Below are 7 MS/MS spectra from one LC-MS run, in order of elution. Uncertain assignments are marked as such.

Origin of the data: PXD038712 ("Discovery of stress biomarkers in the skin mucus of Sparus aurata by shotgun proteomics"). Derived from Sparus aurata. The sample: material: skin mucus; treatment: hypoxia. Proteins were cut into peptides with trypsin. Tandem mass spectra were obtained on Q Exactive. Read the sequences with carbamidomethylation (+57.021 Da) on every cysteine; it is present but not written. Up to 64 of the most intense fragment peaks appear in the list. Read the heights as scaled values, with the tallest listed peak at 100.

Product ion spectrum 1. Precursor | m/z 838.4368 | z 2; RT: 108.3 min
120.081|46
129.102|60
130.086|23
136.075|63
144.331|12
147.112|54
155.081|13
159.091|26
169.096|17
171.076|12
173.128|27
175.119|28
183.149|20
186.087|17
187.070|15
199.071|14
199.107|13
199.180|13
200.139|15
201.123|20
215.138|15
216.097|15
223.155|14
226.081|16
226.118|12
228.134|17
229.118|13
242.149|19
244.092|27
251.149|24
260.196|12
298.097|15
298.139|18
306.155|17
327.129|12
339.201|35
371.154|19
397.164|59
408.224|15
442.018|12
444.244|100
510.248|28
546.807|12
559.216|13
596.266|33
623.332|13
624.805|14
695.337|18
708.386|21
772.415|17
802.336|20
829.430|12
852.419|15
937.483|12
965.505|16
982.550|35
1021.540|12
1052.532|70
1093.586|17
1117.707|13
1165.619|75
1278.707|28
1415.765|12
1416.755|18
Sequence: VCHLLSINVTEFSR via the M+1 peak
P(correct): 99%
PTMs: only the fixed ones | Elemental formula: C73H119N21O22S | Matched intensity: 28% | Backbone bonds with an ion: 8 of 13 | Species: Sparus aurata | Stretches of unproven order: V1-C2, V9-S13
Peak assignments:
120.081|46 imm. F
129.102|60 ?
130.086|23 ?
136.075|63 ?
144.331|12 ?
147.112|54 ?
155.081|13 ?
159.091|26 ?
169.096|17 ?
171.076|12 ?
173.128|27 ?
175.119|28 y1
183.149|20 ?
186.087|17 ?
187.070|15 ?
199.071|14 ?
199.107|13 ?
199.180|13 ?
200.139|15 ?
201.123|20 ?
215.138|15 ?
216.097|15 ?
223.155|14 ?
226.081|16 ?
226.118|12 ?
228.134|17 ?
229.118|13 ?
242.149|19 ?
244.092|27 ?
251.149|24 ?
260.196|12 ?
298.097|15 ?
298.139|18 ?
306.155|17 ?
327.129|12 ?
339.201|35 ?
371.154|19 ?
397.164|59 b3
408.224|15 ?
442.018|12 ?
444.244|100 ?
510.248|28 b4
546.807|12 ?
559.216|13 ?
596.266|33 ?
623.332|13 b5
624.805|14 ?
695.337|18 ?
708.386|21 y12^2
772.415|17 ?
802.336|20 ?
829.430|12 ?
852.419|15 y7
937.483|12 b8
965.505|16 y8
982.550|35 ?
1021.540|12 ?
1052.532|70 y9
1093.586|17 ?
1117.707|13 ?
1165.619|75 y10
1278.707|28 y11
1415.765|12 y12
1416.755|18 ?

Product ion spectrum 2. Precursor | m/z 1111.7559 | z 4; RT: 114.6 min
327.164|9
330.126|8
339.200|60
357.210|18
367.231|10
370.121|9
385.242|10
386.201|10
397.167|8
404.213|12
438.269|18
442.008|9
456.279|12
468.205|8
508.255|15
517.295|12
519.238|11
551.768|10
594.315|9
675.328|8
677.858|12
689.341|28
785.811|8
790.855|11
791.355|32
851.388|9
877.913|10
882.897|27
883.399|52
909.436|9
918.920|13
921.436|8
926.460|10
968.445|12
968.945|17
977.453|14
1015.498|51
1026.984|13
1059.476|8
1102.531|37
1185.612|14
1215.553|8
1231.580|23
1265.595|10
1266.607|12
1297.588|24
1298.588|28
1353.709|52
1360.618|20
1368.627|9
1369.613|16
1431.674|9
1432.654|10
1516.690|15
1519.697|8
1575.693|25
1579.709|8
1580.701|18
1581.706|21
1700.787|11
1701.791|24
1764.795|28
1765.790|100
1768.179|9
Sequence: QLQEDVGRPEELTEEAEVEEEEEGLGSAEESPTQGDIEQK via the M+1 peak
P(correct): 90%
PTMs: none | Elemental formula: C182H288N48O81 | Matched intensity: 31% | Backbone bonds with an ion: 12 of 39 | Species: Sparus aurata | Stretches of unproven order: Q1-R8, P9-E11, L12-E17, E19-L25, G26-A28, P32-Q34, G35-D36, E38-K40
Peak assignments:
327.164|9 internal PTQ
330.126|8 internal EEA
339.200|60 ?
357.210|18 ?
367.231|10 ?
370.121|9 ?
385.242|10 ?
386.201|10 y3-H2O
397.167|8 ?
404.213|12 y3
438.269|18 ?
442.008|9 ?
456.279|12 ?
468.205|8 ?
508.255|15 y9^2
517.295|12 y4
519.238|11 ?
551.768|10 y10^2
594.315|9 ?
675.328|8 ?
677.858|12 ?
689.341|28 y6
785.811|8 ?
790.855|11 ?
791.355|32 ?
851.388|9 ?
877.913|10 ?
882.897|27 ?
883.399|52 ?
909.436|9 b8-NH3
918.920|13 ?
921.436|8 ?
926.460|10 b8
968.445|12 b17-H2O^2
968.945|17 b17-NH3^2
977.453|14 b17^2
1015.498|51 y9
1026.984|13 b18^2
1059.476|8 ?
1102.531|37 y10
1185.612|14 ?
1215.553|8 ?
1231.580|23 y11
1265.595|10 ?
1266.607|12 ?
1297.588|24 ?
1298.588|28 ?
1353.709|52 ?
1360.618|20 y12
1368.627|9 ?
1369.613|16 ?
1431.674|9 ?
1432.654|10 ?
1516.690|15 ?
1519.697|8 ?
1575.693|25 y15
1579.709|8 ?
1580.701|18 ?
1581.706|21 y29^2
1700.787|11 ?
1701.791|24 ?
1764.795|28 ?
1765.790|100 ?
1768.179|9 ?

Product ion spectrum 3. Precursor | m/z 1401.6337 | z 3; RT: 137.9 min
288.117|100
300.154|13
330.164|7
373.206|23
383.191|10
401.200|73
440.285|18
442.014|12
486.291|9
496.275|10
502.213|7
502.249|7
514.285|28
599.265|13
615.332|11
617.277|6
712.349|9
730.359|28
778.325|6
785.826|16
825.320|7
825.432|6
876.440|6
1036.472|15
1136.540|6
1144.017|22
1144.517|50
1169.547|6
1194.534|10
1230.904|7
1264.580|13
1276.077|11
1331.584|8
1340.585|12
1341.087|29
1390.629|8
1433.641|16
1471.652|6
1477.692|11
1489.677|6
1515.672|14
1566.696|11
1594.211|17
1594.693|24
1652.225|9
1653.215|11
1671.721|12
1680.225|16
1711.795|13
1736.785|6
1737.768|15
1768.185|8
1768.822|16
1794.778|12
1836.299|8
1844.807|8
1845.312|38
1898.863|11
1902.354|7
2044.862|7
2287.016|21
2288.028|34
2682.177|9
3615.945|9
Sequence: TDALITDLGDGTYSVEYTPYEEGPHNVEVCYEGSPVPK via the M+1 peak
P(correct): 50%
Alternatives: another sequence or form (confidence 50%)
Peak assignments:
288.117|100 b3
300.154|13 internal DAL
330.164|7 internal ITD
373.206|23 a4
383.191|10 b4-H2O
401.200|73 b4
440.285|18 y4
442.014|12 ?
486.291|9 a5
496.275|10 b5-H2O
502.213|7 ?
502.249|7 ?
514.285|28 b5
599.265|13 ?
615.332|11 b6
617.277|6 ?
712.349|9 b7-H2O
730.359|28 b7
778.325|6 ?
785.826|16 ?
825.320|7 ?
825.432|6 b8-H2O
876.440|6 y8
1036.472|15 y9
1136.540|6 ?
1144.017|22 y20^2
1144.517|50 y20^2+i
1169.547|6 ?
1194.534|10 y21^2
1230.904|7 ?
1264.580|13 y11
1276.077|11 y22^2
1331.584|8 y23-H2O^2
1340.585|12 y23^2
1341.087|29 y23^2+i
1390.629|8 ?
1433.641|16 y25^2
1471.652|6 ?
1477.692|11 y13
1489.677|6 ?
1515.672|14 ?
1566.696|11 ?
1594.211|17 y28^2
1594.693|24 ?
1652.225|9 ?
1653.215|11 ?
1671.721|12 y30-NH3^2
1680.225|16 y30^2
1711.795|13 y15
1736.785|6 y31^2
1737.768|15 ?
1768.185|8 ?
1768.822|16 y16
1794.778|12 ?
1836.299|8 y33-NH3^2
1844.807|8 y33^2
1845.312|38 y33^2+i
1898.863|11 ?
1902.354|7 ?
2044.862|7 ?
2287.016|21 y20
2288.028|34 y20+i
2682.177|9 ?
3615.945|9 ?

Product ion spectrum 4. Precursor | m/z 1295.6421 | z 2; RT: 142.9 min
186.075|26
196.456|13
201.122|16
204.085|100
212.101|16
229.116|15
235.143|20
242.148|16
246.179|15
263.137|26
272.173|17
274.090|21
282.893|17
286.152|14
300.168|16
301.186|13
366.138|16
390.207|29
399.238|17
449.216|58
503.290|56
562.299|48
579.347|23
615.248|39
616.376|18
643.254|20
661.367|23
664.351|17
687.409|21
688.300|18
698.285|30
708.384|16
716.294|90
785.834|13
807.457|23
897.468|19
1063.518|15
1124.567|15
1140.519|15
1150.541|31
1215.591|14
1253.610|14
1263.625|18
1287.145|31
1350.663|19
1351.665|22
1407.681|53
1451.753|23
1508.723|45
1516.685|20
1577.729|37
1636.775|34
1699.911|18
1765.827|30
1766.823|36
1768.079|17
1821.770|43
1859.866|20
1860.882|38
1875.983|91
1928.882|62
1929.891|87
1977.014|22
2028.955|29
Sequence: YVWLVYEQTGSLSCSEAILTNR via the M+1 peak
P(correct): 99%
PTMs: only the fixed ones | Elemental formula: C115H177N29O37S | Matched intensity: 41% | Backbone bonds with an ion: 16 of 21 | Species: Sparus aurata | Stretches of unproven order: Y1-V2, C14-E16, T20-R22
Peak assignments:
186.075|26 ?
196.456|13 ?
201.122|16 ?
204.085|100 ?
212.101|16 ?
229.116|15 ?
235.143|20 a2
242.148|16 ?
246.179|15 ?
263.137|26 b2
272.173|17 ?
274.090|21 ?
282.893|17 ?
286.152|14 ?
300.168|16 ?
301.186|13 ?
366.138|16 ?
390.207|29 y3
399.238|17 internal VWL
449.216|58 b3
503.290|56 y4
562.299|48 b4
579.347|23 ?
615.248|39 ?
616.376|18 y5
643.254|20 ?
661.367|23 b5
664.351|17 ?
687.409|21 y6
688.300|18 ?
698.285|30 ?
708.384|16 ?
716.294|90 ?
785.834|13 ?
807.457|23 ?
897.468|19 ?
1063.518|15 y9
1124.567|15 ?
1140.519|15 ?
1150.541|31 y10
1215.591|14 ?
1253.610|14 ?
1263.625|18 y11
1287.145|31 ?
1350.663|19 y12
1351.665|22 y12+i
1407.681|53 y13
1451.753|23 ?
1508.723|45 y14
1516.685|20 ?
1577.729|37 ?
1636.775|34 y15
1699.911|18 ?
1765.827|30 y16
1766.823|36 y16+i
1768.079|17 ?
1821.770|43 ?
1859.866|20 ?
1860.882|38 ?
1875.983|91 ?
1928.882|62 y17
1929.891|87 y17+i
1977.014|22 ?
2028.955|29 ?

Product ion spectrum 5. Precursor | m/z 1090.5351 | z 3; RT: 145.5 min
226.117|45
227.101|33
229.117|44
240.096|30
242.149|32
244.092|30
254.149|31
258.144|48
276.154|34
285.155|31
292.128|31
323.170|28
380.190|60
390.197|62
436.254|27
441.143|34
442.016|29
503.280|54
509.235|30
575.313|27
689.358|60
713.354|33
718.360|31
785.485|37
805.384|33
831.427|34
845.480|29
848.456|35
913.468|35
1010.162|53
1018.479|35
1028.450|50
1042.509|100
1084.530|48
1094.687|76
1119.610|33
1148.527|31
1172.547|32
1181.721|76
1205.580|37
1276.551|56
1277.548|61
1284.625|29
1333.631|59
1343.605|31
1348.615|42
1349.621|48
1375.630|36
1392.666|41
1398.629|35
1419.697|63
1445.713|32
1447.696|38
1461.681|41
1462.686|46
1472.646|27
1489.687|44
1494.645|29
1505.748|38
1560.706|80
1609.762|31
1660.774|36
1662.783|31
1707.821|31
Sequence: ELHEQAMQFGQ[Deamidated]LLTHLDTTQQMINNSLK
P(correct): 20%
Alternatives: ELHEQAMQ[Deamidated]FGQLLTHLDTTQQMINNSLK (confidence 20%); ELHEQ[Deamidated]AMQFGQLLTHLDTTQQMINNSLK (confidence 15%); another sequence or form (confidence 45%)
Peak assignments under the best match:
226.117|45 ?
227.101|33 ?
229.117|44 ?
240.096|30 ?
242.149|32 ?
244.092|30 ?
254.149|31 ?
258.144|48 ?
276.154|34 ?
285.155|31 ?
292.128|31 ?
323.170|28 ?
380.190|60 b3
390.197|62 ?
436.254|27 ?
441.143|34 ?
442.016|29 ?
503.280|54 ?
509.235|30 b4
575.313|27 y5
689.358|60 ?
713.354|33 ?
718.360|31 ?
785.485|37 ?
805.384|33 b14-H2O^2
831.427|34 ?
845.480|29 ?
848.456|35 ?
913.468|35 ?
1010.162|53 ?
1018.479|35 ?
1028.450|50 ?
1042.509|100 ?
1084.530|48 prec-H2O^3
1094.687|76 ?
1119.610|33 ?
1148.527|31 ?
1172.547|32 ?
1181.721|76 ?
1205.580|37 ?
1276.551|56 ?
1277.548|61 ?
1284.625|29 ?
1333.631|59 ?
1343.605|31 ?
1348.615|42 ?
1349.621|48 ?
1375.630|36 y12-NH3
1392.666|41 y12
1398.629|35 ?
1419.697|63 ?
1445.713|32 y25^2
1447.696|38 ?
1461.681|41 ?
1462.686|46 ?
1472.646|27 ?
1489.687|44 ?
1494.645|29 ?
1505.748|38 y13
1560.706|80 ?
1609.762|31 b14-H2O
1660.774|36 ?
1662.783|31 ?
1707.821|31 ?

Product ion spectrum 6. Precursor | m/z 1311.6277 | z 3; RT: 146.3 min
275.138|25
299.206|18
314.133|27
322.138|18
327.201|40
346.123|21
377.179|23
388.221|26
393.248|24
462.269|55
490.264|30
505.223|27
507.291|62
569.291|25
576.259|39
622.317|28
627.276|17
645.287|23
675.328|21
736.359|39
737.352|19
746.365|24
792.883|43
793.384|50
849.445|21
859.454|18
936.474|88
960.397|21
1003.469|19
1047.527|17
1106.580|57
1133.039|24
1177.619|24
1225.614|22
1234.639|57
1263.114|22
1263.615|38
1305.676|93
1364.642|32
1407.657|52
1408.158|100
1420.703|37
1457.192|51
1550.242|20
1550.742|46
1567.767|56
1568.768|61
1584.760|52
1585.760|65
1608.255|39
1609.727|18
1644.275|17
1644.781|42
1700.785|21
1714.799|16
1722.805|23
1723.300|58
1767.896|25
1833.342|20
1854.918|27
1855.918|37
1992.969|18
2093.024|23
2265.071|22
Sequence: LPDTSMPTIQNSVNVVDFSWDPFDTHQLAVAGDDAK via the M+2 peak
P(correct): 30%
Alternatives: LPDTSMPTIQNSVN[Deamidated]VVDFSWDPFDTHQLAVAGDDAK via the M+1 peak (confidence 15%); LPDTSMPTIQN[Deamidated]SVNVVDFSWDPFDTHQLAVAGDDAK via the M+1 peak (confidence 10%); another sequence or form (confidence 45%)
The extra dalton could be deamidation or an isotope peak.
Peak assignments under the best match:
275.138|25 ?
299.206|18 ?
314.133|27 ?
322.138|18 ?
327.201|40 ?
346.123|21 ?
377.179|23 ?
388.221|26 ?
393.248|24 ?
462.269|55 ?
490.264|30 ?
505.223|27 y5
507.291|62 ?
569.291|25 ?
576.259|39 y6
622.317|28 ?
627.276|17 b6-H2O
645.287|23 b6
675.328|21 y7
736.359|39 ?
737.352|19 ?
746.365|24 y8
792.883|43 y15^2
793.384|50 y15^2+i
849.445|21 ?
859.454|18 y9
936.474|88 ?
960.397|21 ?
1003.469|19 ?
1047.527|17 ?
1106.580|57 ?
1133.039|24 ?
1177.619|24 ?
1225.614|22 y12
1234.639|57 ?
1263.114|22 ?
1263.615|38 ?
1305.676|93 ?
1364.642|32 ?
1407.657|52 ?
1408.158|100 ?
1420.703|37 ?
1457.192|51 ?
1550.242|20 ?
1550.742|46 ?
1567.767|56 ?
1568.768|61 ?
1584.760|52 y15
1585.760|65 y15+i
1608.255|39 ?
1609.727|18 ?
1644.275|17 ?
1644.781|42 ?
1700.785|21 y31-NH3^2
1714.799|16 ?
1722.805|23 ?
1723.300|58 ?
1767.896|25 ?
1833.342|20 ?
1854.918|27 ?
1855.918|37 ?
1992.969|18 ?
2093.024|23 ?
2265.071|22 ?

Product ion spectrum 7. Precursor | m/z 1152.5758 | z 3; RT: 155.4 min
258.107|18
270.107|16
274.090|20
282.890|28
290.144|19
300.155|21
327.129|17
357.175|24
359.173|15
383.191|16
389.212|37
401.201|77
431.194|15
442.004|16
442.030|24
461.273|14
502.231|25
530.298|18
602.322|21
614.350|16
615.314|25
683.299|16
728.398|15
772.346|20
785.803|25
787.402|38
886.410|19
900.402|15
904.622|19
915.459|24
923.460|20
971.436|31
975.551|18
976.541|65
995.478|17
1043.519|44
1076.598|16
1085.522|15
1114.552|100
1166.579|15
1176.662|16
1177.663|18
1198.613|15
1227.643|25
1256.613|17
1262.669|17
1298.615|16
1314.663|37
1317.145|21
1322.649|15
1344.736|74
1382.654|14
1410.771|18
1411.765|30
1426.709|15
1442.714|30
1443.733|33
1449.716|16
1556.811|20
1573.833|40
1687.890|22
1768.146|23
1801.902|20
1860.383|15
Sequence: VEQESQAQALLDQTIN[Deamidated]MLQSIAQQNANVVDR
P(correct): 45%
Alternatives: VEQESQAQALLDQTINMLQ[Deamidated]SIAQQNANVVDR (confidence 40%); VEQESQAQALLDQTINMLQSIAQQNANVVDR via the M+1 peak (confidence 10%)
Species: Sparus aurata
Peak assignments under the best match:
258.107|18 ?
270.107|16 ?
274.090|20 ?
282.890|28 ?
290.144|19 y2
300.155|21 ?
327.129|17 ?
357.175|24 b3
359.173|15 ?
383.191|16 ?
389.212|37 y3
401.201|77 ?
431.194|15 ?
442.004|16 ?
442.030|24 ?
461.273|14 ?
502.231|25 ?
530.298|18 ?
602.322|21 y5
614.350|16 ?
615.314|25 ?
683.299|16 b6-H2O
728.398|15 ?
772.346|20 b7
785.803|25 ?
787.402|38 y7
886.410|19 ?
900.402|15 b8
904.622|19 ?
915.459|24 y8
923.460|20 ?
971.436|31 b9
975.551|18 ?
976.541|65 ?
995.478|17 ?
1043.519|44 y9
1076.598|16 ?
1085.522|15 ?
1114.552|100 y10
1166.579|15 ?
1176.662|16 ?
1177.663|18 ?
1198.613|15 ?
1227.643|25 y11
1256.613|17 ?
1262.669|17 ?
1298.615|16 ?
1314.663|37 y12
1317.145|21 ?
1322.649|15 ?
1344.736|74 ?
1382.654|14 ?
1410.771|18 ?
1411.765|30 ?
1426.709|15 ?
1442.714|30 y13
1443.733|33 ?
1449.716|16 ?
1556.811|20 ?
1573.833|40 ?
1687.890|22 ?
1768.146|23 ?
1801.902|20 ?
1860.383|15 ?